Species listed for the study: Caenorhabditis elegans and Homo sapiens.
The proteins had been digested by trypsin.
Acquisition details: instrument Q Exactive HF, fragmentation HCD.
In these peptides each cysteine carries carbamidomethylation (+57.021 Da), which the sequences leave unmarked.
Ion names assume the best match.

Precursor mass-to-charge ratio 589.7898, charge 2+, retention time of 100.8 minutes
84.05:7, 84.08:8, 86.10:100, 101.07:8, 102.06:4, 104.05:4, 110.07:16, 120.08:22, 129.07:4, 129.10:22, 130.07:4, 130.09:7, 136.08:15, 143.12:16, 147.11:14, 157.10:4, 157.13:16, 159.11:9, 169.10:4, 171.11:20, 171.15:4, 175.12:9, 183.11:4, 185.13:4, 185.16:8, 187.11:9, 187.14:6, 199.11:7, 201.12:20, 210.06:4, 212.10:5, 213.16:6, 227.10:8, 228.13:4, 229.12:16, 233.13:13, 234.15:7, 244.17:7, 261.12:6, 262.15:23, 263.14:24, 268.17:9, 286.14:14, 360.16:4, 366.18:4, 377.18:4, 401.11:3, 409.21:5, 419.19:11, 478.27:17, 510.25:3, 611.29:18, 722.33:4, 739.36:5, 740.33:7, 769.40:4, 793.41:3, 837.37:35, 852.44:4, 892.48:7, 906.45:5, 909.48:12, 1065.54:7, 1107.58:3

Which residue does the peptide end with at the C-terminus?
R = arginine.

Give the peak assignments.
86.10 -> L/I immonium, 837.37 -> y7, 262.15 -> y2, 120.08 -> F immonium, 201.12 -> a2, 611.29 -> y5, 229.12 -> b2, 419.19 -> y7^2, 175.12 -> y1, 740.33 -> y6, 84.05 -> E-18 immonium, 360.16 -> y3-17, 377.18 -> y3, 102.06 -> E immonium

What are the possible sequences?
{"LDIPESFDSR": "confident"}

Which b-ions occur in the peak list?
b2.

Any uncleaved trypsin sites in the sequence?
No site was missed.

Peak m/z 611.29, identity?
At m/z 611.29 the ion is y5, which denotes the last 5 residues (SFDSR), charge 1+.